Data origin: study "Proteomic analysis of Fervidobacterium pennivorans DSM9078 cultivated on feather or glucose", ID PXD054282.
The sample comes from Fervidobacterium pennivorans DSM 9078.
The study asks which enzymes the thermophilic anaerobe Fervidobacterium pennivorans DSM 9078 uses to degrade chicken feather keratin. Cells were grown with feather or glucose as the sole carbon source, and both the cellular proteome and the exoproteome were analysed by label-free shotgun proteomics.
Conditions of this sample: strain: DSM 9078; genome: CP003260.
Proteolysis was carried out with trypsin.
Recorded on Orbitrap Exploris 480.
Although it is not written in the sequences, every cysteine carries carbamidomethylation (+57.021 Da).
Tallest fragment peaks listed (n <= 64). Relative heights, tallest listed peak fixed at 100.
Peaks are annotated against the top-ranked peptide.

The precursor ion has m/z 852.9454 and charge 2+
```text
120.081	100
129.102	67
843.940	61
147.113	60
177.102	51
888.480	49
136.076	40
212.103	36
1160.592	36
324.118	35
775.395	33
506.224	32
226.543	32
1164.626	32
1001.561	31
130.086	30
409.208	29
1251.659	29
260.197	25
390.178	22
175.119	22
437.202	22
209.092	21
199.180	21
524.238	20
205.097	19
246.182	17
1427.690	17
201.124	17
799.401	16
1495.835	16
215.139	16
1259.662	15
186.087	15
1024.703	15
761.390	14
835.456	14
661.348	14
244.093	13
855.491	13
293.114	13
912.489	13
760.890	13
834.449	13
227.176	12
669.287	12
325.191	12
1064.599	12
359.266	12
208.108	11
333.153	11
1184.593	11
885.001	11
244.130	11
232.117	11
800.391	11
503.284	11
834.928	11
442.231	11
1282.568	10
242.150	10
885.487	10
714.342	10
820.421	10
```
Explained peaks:
y1	147.113
y2	260.197
y4	503.284
y6	661.348
y7	775.395
y8	888.480
y9	1001.561
y10	1164.626
y11	1251.659
y1-H2O	129.102
y1-NH3	130.086
b2-H2O	208.108
b2-NH3	209.092
b3-NH3	324.118
b4-NH3	437.202
b5-NH3	524.238
b7-H2O	799.401
b8-H2O	912.489
b11-H2O	1184.593
b13-H2O	1427.690
precursor-H2O^2	843.940
internal-AN	186.087
internal-II-CO	199.180
internal-LS	201.124
internal-II	227.176
internal-NE	244.093
immonium Y	136.076
Possible sequences:
1. QPDLSYIINSANEIK, 0.99
Mods: none
Theoretical neutral mass: 1703.8730 Da
Explained intensity: 50%
Bond coverage: 9 of 14
From protein: Nucleotide sugar dehydrogenase (Ferpe_0090, H9U9Q9)